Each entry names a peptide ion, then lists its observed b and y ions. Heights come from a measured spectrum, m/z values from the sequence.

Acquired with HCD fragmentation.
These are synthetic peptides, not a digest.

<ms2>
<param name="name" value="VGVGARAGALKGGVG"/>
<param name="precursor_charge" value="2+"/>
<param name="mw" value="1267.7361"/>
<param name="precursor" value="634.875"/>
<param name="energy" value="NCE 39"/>
<MZ>1169.675 1112.653 1094.643 1037.621 1013.585 980.600 956.564 885.526 852.505 739.421 729.425 658.388 611.362 601.367 597.359 585.341 556.830 547.825 540.325 530.330 519.314 507.296 490.804 426.756 417.246 384.224 370.214 313.187 289.151 256.166 232.129 175.108 157.097</MZ>
<int>0.130 0.040 0.160 0.090 0.200 0.440 0.030 0.020 1.000 0.750 0.030 0.020 0.050 0.010 0.150 0.110 0.060 0.930 0.190 0.060 0.520 0.040 0.020 0.010 0.380 0.040 0.060 0.070 0.050 0.060 0.030 0.260 0.500</int>
<annotation>"y14" "y13" "b13" "b12" "y12" "b11" "y11" "y10" "b10" "b9" "y9" "y8" "b7" "y7" "b14 2+" "y14 2+" "y13 2+" "b13 2+" "b6" "y6" "b12 2+" "y12 2+" "b11 2+" "b10 2+" "y5" "b5" "b9 2+" "b4" "y4" "b3" "y3" "y2" "b2"</annotation>
</ms2>

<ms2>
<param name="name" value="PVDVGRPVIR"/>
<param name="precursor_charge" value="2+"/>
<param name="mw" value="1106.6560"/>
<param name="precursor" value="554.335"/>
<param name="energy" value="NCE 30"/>
<MZ>933.552 820.468 624.346 505.809 484.324 456.275 411.224 398.761 349.227 312.155 288.203 197.128 175.119</MZ>
<int>0.200 0.040 0.070 0.040 0.130 0.080 0.020 1.000 0.020 0.110 0.060 0.100 0.390</int>
<annotation>"b9" "b8" "b6" "y9 2+" "y4" "y8 2+" "b4" "y7 2+" "y6 2+" "b3" "y2" "b2" "y1"</annotation>
</ms2>

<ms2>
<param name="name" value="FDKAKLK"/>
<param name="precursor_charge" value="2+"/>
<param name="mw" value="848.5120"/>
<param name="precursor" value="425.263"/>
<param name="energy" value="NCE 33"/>
<MZ>702.451 590.330 587.424 462.235 459.329 391.198 388.292 351.729 294.216 263.103 260.197 147.113</MZ>
<int>1.000 0.100 0.970 0.400 0.940 0.110 0.290 0.400 0.280 0.350 0.480 0.800</int>
<annotation>"y6" "b5" "y5" "b4" "y4" "b3" "y3" "y6 2+" "y5 2+" "b2" "y2" "y1"</annotation>
</ms2>

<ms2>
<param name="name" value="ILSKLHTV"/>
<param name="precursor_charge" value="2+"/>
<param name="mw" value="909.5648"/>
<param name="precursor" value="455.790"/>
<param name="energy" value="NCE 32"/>
<MZ>797.488 692.445 684.404 597.372 555.386 469.277 442.302 399.248 397.250 356.193 346.726 342.706 314.207 299.190 227.175 219.134 118.086 110.071</MZ>
<int>0.390 0.080 1.000 0.100 0.030 0.140 0.040 0.180 0.060 0.390 0.020 0.110 0.020 0.010 0.300 0.180 0.090 0.090</int>
<annotation>"y7" "b6" "y6" "y5" "b5" "y4" "b4" "y7 2+" "b7 2+" "y3" "b6 2+" "y6 2+" "b3" "y5 2+" "b2" "y2" "y1" "H immonium"</annotation>
</ms2>

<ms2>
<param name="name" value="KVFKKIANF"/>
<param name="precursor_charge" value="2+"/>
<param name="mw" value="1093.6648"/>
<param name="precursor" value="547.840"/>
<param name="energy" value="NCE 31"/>
<MZ>966.577 867.509 815.550 744.513 720.440 631.429 592.345 503.334 483.792 465.300 464.250 434.258 375.239 351.166 280.129 228.171 166.086</MZ>
<int>0.268 1.000 0.232 0.125 0.339 0.089 0.339 0.161 0.089 0.232 0.054 0.107 0.107 0.054 0.214 0.143 0.107</int>
<annotation>"y8" "y7" "b7" "b6" "y6" "b5" "y5" "b4" "y8 2+" "b8 2+" "y4" "y7 2+" "b3" "y3" "y2" "b2" "y1"</annotation>
</ms2>

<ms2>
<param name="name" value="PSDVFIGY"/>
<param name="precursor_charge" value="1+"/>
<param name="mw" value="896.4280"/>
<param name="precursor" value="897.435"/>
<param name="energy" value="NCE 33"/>
<MZ>716.361 659.340 546.256 499.255 399.187 352.187 300.119 239.103 185.092 182.081</MZ>
<int>0.020 0.080 0.670 0.020 0.750 0.030 1.000 0.030 0.070 0.020</int>
<annotation>"b7" "b6" "b5" "y4" "b4" "y3" "b3" "y2" "b2" "y1"</annotation>
</ms2>

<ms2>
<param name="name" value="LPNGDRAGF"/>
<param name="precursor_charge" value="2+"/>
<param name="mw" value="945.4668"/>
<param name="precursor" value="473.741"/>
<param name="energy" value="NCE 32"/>
<MZ>833.390 736.337 622.294 565.273 450.246 417.199 223.108 211.144 166.086</MZ>
<int>0.300 0.780 0.300 0.030 0.060 1.000 0.020 0.050 0.070</int>
<annotation>"y8" "y7" "y6" "y5" "y4" "y8 2+" "y2" "b2" "y1"</annotation>
</ms2>

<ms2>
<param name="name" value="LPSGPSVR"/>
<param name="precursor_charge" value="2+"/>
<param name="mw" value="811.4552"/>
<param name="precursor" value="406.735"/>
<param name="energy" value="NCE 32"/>
<MZ>699.378 602.326 515.294 458.272 361.219 350.193 258.150 229.640 211.144 175.119</MZ>
<int>0.290 1.000 0.370 0.100 0.020 0.710 0.010 0.040 0.060 0.060</int>
<annotation>"y7" "y6" "y5" "y4" "y3" "y7 2+" "y5 2+" "y4 2+" "b2" "y1"</annotation>
</ms2>

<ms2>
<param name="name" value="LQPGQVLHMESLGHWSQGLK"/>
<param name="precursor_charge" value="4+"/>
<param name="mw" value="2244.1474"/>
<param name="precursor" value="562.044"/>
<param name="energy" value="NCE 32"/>
<MZ>1372.668 1241.627 1112.585 1025.553 953.983 925.473 912.469 861.443 855.447 811.909 755.367 718.388 686.838 668.676 636.325 621.317 617.317 574.631 556.796 541.608 532.309 513.280 503.914 456.738 445.277 428.227 317.218 260.197 242.150 147.113</MZ>
<int>0.050 0.040 0.070 0.020 0.150 0.040 0.130 0.110 0.080 0.170 0.260 0.220 0.120 1.000 0.110 0.030 0.030 0.030 0.070 0.020 0.140 0.020 0.030 0.060 0.020 0.100 0.060 0.050 0.500 0.170</int>
<annotation>"y12" "y11" "y10" "y9" "y17 2+" "y16 2+" "y8" "y15 2+" "y7" "y14 2+" "y13 2+" "y6" "y12 2+" "y18 3+" "y17 3+" "y11 2+" "y16 3+" "y15 3+" "y10 2+" "y14 3+" "y5" "y9 2+" "y13 3+" "y8 2+" "y4" "y7 2+" "y3" "y2" "b2" "y1"</annotation>
</ms2>